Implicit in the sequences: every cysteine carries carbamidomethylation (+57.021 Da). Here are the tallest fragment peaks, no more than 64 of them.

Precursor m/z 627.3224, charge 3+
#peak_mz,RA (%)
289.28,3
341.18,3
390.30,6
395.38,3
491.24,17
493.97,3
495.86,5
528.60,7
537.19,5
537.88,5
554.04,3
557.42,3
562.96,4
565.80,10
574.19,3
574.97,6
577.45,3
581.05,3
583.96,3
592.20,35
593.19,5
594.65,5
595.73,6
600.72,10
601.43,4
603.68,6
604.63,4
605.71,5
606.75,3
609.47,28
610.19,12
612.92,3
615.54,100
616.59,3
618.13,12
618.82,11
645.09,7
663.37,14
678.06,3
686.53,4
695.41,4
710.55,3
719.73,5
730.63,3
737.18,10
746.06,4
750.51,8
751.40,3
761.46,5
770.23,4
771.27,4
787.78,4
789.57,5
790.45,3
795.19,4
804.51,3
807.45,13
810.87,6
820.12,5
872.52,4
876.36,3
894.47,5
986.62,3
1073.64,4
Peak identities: y2 at 289.28, y3 at 390.30, y4 at 491.24, y5 at 592.20, y6 at 663.37, y7 at 750.51, y8 at 807.45, y9 at 894.47, y17^2 at 820.12, b9 at 872.52, b10 at 986.62, b11 at 1073.64, b12^2 at 565.80, b13^2 at 609.47, b15^2 at 695.41, b16^2 at 746.06, b16-18^2 at 737.18, b13-18^2 or b13-17^2 at 600.72, y5+i at 593.19, y7+i at 751.40
Top hit: LKVTGNASTNSGSATTTNR
Estimated probability: 99%
PTMs: none | Calculated monoisotopic mass: 1878.9395 Da | Precursor mass error: +3.1 ppm | Matched intensity: 39% | Cleavages seen: 10 of 18 | Neutral mass: 1878.945 Da

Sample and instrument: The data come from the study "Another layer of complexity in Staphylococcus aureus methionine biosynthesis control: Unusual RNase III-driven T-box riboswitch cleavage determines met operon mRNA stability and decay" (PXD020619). The sample analysed here came from Staphylococcus aureus subsp. aureus str. Newman. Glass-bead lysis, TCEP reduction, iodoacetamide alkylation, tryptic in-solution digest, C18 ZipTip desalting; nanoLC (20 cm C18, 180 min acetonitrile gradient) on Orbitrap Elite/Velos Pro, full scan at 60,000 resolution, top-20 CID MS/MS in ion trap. Experimental condition: strain: Newman; material: cells; medium: chemically defined medium without methionine; treatment: methionine addition after methionine deprivation; dose: 10 mM methionine; time: 60 min after methionine addition; method: Orbitrap Elite, label-free. Digestion of the proteins employed trypsin. Tandem mass spectra were obtained by CID. Fragment masses are of low resolution, good to about 0.5 m/z.